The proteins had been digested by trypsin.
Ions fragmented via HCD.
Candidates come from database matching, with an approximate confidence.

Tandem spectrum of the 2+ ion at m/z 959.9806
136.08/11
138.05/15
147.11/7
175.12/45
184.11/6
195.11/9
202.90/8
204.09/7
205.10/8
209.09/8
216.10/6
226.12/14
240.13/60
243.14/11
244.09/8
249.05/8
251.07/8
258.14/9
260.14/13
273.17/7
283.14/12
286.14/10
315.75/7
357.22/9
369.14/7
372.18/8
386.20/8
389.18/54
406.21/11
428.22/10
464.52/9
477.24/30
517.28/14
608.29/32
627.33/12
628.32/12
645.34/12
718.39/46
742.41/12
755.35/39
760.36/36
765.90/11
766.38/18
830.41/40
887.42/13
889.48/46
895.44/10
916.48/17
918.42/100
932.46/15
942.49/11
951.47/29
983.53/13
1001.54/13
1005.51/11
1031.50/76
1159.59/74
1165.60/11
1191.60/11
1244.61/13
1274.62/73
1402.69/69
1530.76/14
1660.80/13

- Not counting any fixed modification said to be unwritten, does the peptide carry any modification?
  Modifications to report: none.

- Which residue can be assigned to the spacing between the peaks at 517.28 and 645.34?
  The step is 128.06; glutamine (Q) has residue mass 128.06 and matches it.

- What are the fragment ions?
  y1 +R = 175.12, y4 +GSS = 406.21, y5 +A = 477.24, y6 +M = 608.29, y7 +F = 755.35, y8 +Y = 918.42, y9 +I = 1031.50, y10 +K = 1159.59, y11 +D = 1274.62, y12 +Q = 1402.69, y13 +K = 1530.76, y13^2+ = 765.90, y14^2+ +E = 830.41, b2 +MK = 260.14, b3 +E = 389.18, b4 +K = 517.28, b5 +Q = 645.34, b6 +D = 760.36, b8 +KI = 1001.54, b5-18 = 627.33, b5-17 = 628.32, b8-18 = 983.53, precursor-17^2+ = 951.47, int. AGS = 216.10, int. KE-18 = 240.13, int. QD = 244.09, int. KE = 258.14, int. EKQ = 386.20, imm(Y) = 136.08

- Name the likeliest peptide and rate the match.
  MKEKQDKIYFMAGSSR [99%]